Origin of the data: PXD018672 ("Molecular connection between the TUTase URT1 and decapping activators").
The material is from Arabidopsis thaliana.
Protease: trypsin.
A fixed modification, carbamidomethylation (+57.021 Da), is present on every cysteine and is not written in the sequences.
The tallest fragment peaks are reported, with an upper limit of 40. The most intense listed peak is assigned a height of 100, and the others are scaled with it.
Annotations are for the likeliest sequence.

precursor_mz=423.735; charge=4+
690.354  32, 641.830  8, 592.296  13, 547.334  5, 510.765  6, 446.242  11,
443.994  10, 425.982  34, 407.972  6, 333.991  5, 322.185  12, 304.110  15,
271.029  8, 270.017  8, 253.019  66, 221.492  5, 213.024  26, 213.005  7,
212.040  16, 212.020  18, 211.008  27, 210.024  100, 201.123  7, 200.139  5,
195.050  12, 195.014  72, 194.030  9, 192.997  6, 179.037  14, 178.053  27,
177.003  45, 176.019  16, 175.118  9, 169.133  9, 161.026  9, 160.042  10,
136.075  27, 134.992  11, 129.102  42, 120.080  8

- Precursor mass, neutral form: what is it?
  In daltons, 1690.911, from (m/z − 1.00728) × 4.

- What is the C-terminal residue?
  Arginine (R)

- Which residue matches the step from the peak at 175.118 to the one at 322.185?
  The gap is 147.067, which matches phenylalanine (F), residue mass 147.068.

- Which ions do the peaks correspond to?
  175.12 y1; 322.19 y2; 446.24 y7^2; 510.77 y8^2; 592.30 y9^2; 641.83 y10^2; 690.35 y11^2; 120.08 imm F; 136.08 imm Y

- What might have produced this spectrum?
  LAKPVYEAVRNEFR
Match confidence: very strong, 99%